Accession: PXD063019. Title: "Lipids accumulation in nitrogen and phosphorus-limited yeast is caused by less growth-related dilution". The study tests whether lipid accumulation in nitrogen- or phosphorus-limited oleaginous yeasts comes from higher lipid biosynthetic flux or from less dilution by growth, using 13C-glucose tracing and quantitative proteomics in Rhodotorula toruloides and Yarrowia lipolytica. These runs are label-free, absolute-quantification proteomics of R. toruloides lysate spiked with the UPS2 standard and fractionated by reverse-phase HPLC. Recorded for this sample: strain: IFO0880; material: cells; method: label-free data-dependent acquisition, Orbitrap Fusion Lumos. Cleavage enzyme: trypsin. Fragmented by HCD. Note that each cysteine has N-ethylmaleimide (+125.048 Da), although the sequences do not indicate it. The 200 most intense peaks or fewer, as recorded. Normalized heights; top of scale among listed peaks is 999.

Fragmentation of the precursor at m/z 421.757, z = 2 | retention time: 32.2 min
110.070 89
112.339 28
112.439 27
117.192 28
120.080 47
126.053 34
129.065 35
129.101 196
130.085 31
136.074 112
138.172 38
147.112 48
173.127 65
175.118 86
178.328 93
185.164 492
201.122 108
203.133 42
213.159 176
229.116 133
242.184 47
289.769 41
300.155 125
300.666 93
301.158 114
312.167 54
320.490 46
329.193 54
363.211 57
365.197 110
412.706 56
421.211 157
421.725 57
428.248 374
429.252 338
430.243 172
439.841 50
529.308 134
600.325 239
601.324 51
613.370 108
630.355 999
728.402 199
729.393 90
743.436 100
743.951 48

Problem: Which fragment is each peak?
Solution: y1 at 175.12; y3 at 329.19; y4 at 430.24; y5 at 529.31; y6 at 630.36; y7 at 743.44; b2 at 213.16; y3-17 at 312.17; y7-18^2 at 363.21; a2 at 185.16; int. TV-28 at 173.13; int. TV at 201.12

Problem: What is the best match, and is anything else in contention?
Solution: VITVTGPR 99%